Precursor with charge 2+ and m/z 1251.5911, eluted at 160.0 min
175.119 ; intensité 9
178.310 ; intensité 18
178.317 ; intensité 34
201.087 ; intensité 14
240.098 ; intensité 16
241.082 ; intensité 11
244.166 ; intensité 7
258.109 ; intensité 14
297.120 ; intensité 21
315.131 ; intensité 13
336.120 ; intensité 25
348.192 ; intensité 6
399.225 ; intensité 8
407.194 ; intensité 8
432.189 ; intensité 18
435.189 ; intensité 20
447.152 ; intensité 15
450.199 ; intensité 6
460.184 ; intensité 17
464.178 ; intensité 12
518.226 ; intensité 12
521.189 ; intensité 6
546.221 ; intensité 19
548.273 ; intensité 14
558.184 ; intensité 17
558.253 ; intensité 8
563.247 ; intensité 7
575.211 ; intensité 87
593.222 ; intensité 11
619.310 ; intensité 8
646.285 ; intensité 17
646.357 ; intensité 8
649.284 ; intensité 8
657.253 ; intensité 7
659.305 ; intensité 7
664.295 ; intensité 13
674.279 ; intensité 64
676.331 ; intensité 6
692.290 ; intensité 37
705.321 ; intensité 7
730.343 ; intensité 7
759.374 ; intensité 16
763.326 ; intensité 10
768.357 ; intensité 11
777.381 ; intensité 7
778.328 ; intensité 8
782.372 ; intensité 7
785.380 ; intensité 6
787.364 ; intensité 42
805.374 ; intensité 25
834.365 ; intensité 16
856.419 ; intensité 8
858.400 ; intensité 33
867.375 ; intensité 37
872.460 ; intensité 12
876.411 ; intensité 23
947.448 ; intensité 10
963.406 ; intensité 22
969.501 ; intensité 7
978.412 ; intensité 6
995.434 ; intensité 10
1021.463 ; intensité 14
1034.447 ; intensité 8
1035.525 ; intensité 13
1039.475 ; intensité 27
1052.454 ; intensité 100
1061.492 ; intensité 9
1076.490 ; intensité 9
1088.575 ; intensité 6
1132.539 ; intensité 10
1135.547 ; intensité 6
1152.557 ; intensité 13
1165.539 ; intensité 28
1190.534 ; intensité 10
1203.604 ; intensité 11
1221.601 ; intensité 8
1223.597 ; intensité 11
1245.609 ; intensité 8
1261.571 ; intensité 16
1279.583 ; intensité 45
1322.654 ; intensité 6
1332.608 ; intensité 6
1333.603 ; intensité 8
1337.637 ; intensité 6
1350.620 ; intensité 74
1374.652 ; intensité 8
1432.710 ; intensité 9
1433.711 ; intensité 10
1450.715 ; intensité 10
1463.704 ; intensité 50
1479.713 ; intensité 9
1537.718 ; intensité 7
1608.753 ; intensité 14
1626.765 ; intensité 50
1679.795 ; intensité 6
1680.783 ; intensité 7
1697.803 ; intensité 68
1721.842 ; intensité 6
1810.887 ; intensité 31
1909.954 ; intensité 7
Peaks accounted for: 867.375 [y7] | 995.434 [y8 +Q] | 1052.454 [y9 +G] | 1165.539 [y10 +I] | 1279.583 [y11 +N] | 1350.620 [y12 +A] | 1463.704 [y13 +L] | 1626.765 [y14 +Y] | 1697.803 [y15 +A] | 1810.887 [y16 +I] | 1909.954 [y17 +V] | 258.109 [b2 +EQ] | 315.131 [b3 +G] | 593.222 [b5 +YD] | 692.290 [b6 +V] | 805.374 [b7 +I] | 876.411 [b8 +A] | 1039.475 [b9 +Y] | 1152.557 [b10 +L] | 1223.597 [b11 +A] | 1337.637 [b12 +N] | 1450.715 [b13 +I] | 201.087 [y2-H2O] | 978.412 [y8-NH3] | 1034.447 [y9-H2O] | 1261.571 [y11-H2O] | 1332.608 [y12-H2O] | 1333.603 [y12-NH3] | 1608.753 [y14-H2O] | 1679.795 [y15-H2O] | 1680.783 [y15-NH3] | 240.098 [b2-H2O] | 241.082 [b2-NH3] | 297.120 [b3-H2O] | 460.184 [b4-H2O] | 575.211 [b5-H2O] | 674.279 [b6-H2O] | 787.364 [b7-H2O] | 858.400 [b8-H2O] | 1021.463 [b9-H2O] | 1432.710 [b13-H2O] | 664.295 [a6] | 777.381 [a7] | 336.120 [internal GYD] | 348.192 [internal IAY] | 399.225 [internal DVIA] | 435.189 [internal GYDV] | 464.178 [internal QGYD] | 521.189 [internal EDFE] | 1433.711 [b13-H2O isotope]
Putative peptide: EQGYDVIAYLANIGQKEDFEEA
Assignment confidence: 99%
Formula: C111H164N26O40; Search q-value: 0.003; Organism: Homo sapiens; Neutral mass: 2501.168 Da; Order not fixed by the main ion series: E1-Q2, Y4-D5, K16-A22

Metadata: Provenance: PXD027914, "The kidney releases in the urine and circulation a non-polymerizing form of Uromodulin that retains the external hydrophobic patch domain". Species: Homo sapiens. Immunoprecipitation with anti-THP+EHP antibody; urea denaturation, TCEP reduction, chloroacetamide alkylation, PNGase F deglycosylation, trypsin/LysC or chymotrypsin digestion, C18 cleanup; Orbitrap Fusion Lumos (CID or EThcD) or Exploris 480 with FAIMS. Conditions of this sample: method: Orbitrap Fusion Lumos, trypsin digest, EThcD. Protease: trypsin. MS2 fragmentation method: HCD.